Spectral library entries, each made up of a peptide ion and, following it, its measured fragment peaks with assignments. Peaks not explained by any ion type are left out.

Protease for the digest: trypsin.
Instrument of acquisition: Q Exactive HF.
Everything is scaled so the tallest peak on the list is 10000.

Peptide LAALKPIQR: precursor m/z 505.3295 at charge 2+
157.133,2335 a2
175.119,870 y1
185.128,3599 b2
256.165,3213 b3
321.208,765 y5++
448.789,1577 y8++
513.314,10000 y4
641.413,3555 y5
754.483,872 y6
825.532,2438 y7
896.563,663 y8
Confidence in the match: almost certain

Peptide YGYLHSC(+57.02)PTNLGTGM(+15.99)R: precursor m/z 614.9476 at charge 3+
158.093,549 y1-NH3
175.119,993 y1
221.092,511 b2
313.151,590 int(PTN)
379.175,980 y3
384.157,908 b3
416.222,959 y4-CH4SO
473.246,10000 y5-CH4SO
480.224,812 y4
537.244,7427 y5
586.332,3303 y6-CH4SO
634.294,2352 b5
650.327,646 y6
700.375,4080 y7-CH4SO
721.331,1066 b6
747.347,683 y7-NH3
764.374,673 y7
881.365,2228 b7
Confidence in the match: almost certain

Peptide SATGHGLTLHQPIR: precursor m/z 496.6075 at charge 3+
159.077,1517 b2
175.119,4414 y1
195.088,1573 int(GH)
325.687,1407 y5++
385.254,10000 y3
513.315,6201 y4
517.806,1354 y9++
650.372,6685 y5
707.349,2007 b8-H2O
864.495,1636 y7
1034.615,1395 y9
Confidence in the match: almost certain

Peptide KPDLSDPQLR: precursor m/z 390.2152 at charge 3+
175.118,7090 y1
213.086,1819 int(PD)
248.647,1665 y4-NH3++
257.160,7651 y4++
288.201,6670 y2
341.180,2473 b3
399.234,1991 y3-NH3
416.260,9033 y3
513.312,10000 y4
656.322,2109 b6
Confidence in the match: almost certain

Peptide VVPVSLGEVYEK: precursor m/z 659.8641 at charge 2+
169.133,9248 int(VP-CO)
171.148,3796 a2
173.128,524 int(SL-CO)
187.071,202 int(GE)
197.127,4102 int(VP)
199.143,1300 b2
201.122,1198 int(SL)
258.144,861 y2-H2O
266.148,930 int(PVS-H2O)
276.155,313 y2
284.159,1758 int(PVS)
439.217,2269 y3
538.285,1132 y4
560.794,1945 y10++
583.305,1455 int(PVSLGE)
724.348,2473 y6
837.430,1439 y7
924.463,10000 y8
1023.531,2216 y9
1120.575,2377 y10
Confidence in the match: almost certain